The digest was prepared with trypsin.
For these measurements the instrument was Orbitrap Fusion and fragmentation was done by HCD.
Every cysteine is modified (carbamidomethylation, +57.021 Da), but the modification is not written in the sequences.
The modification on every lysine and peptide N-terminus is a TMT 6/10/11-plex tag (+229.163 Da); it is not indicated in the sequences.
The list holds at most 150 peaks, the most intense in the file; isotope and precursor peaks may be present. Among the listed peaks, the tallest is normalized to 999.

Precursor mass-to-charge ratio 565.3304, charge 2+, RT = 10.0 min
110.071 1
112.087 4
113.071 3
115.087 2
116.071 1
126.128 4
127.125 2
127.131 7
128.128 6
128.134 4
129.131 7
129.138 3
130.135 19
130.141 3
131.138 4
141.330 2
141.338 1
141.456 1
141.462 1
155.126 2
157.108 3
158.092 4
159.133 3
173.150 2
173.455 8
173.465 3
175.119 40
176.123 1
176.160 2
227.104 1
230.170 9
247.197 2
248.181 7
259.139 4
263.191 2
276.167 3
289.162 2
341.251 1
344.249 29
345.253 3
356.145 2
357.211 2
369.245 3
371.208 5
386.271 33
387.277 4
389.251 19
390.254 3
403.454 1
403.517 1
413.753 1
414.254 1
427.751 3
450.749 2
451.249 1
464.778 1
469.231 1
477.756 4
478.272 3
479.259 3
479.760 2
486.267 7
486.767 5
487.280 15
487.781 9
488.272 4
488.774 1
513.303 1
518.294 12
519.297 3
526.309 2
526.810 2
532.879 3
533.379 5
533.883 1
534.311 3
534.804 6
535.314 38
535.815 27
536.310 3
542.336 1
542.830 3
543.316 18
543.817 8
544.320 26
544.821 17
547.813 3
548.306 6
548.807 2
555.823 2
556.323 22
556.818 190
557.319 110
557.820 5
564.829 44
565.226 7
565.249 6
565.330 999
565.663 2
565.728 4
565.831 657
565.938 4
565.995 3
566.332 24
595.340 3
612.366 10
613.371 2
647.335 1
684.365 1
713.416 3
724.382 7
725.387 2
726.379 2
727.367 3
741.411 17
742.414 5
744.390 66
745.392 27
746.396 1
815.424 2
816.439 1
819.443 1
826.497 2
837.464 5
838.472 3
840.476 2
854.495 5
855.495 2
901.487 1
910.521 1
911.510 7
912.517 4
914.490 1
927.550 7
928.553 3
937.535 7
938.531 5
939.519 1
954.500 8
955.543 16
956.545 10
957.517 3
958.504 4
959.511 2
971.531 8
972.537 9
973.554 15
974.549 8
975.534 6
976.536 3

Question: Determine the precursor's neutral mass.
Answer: From (m/z − 1.00728) × 2 we get 1128.646 Da.

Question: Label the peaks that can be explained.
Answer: 175.119: y1 +R, 276.167: y2 +T, 389.251: y3 +I, 518.294: y4 +E, 647.335: y5 +E, 744.390: y6 +P, 386.271: b1 +R, 612.366: b3 +PE, 741.411: b4 +E, 371.208: b4 2+, 854.495: b5 +I, 427.751: b5 2+, 955.543: b6 +T, 478.272: b6 2+, 157.108: y1-H2O, 158.092: y1-NH3, 259.139: y2-NH3, 726.379: y6-H2O, 727.367: y6-NH3, 595.340: b3-NH3, 724.382: b4-NH3, 837.464: b5-NH3, 937.535: b6-H2O, 713.416: a4, 826.497: a5, 927.550: a6, 556.323: precursor-H2O 2+, 556.818: precursor-NH3 2+, 565.330: precursor 2+, 227.104: internal PE, 356.145: internal PEE, 469.231: internal PEEI, 112.087: imm R-NH3, 230.170: tag ion, 126.128: tag reporter, 127.125: tag reporter, 127.131: tag reporter, 128.128: tag reporter, 128.134: tag reporter, 129.131: tag reporter, 129.138: tag reporter, 130.135: tag reporter, 130.141: tag reporter, 131.138: tag reporter, 176.123: y1 M+1, 387.277: b1 M+1, 390.254: y3 M+1, 519.297: y4 M+1, 557.319: precursor-NH3 2+ M+1, 557.820: precursor-NH3 2+ M+2, 565.831: precursor 2+ M+1, 566.332: precursor 2+ M+2, 613.371: b3 M+1, 725.387: b4-NH3 M+1, 742.414: b4 M+1, 745.392: y6 M+1, 746.396: y6 M+2, 838.472: b5-NH3 M+1, 855.495: b5 M+1, 928.553: a6 M+1, 938.531: b6-H2O M+1, 956.545: b6 M+1

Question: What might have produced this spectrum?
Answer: RPEEITR, confident

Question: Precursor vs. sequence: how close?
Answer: Calculated m/z: 565.3300; error: +0.7 ppm.

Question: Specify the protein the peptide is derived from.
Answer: Mucin-5AC (MUC5AC, P98088), residues 1783 to 1789.

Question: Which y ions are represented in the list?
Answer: y1, y2, y3, y4, y5 and y6.

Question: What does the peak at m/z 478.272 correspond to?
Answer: It is b6 2+ at m/z 478.272: the first 6 residues (RPEEIT), charge 2+.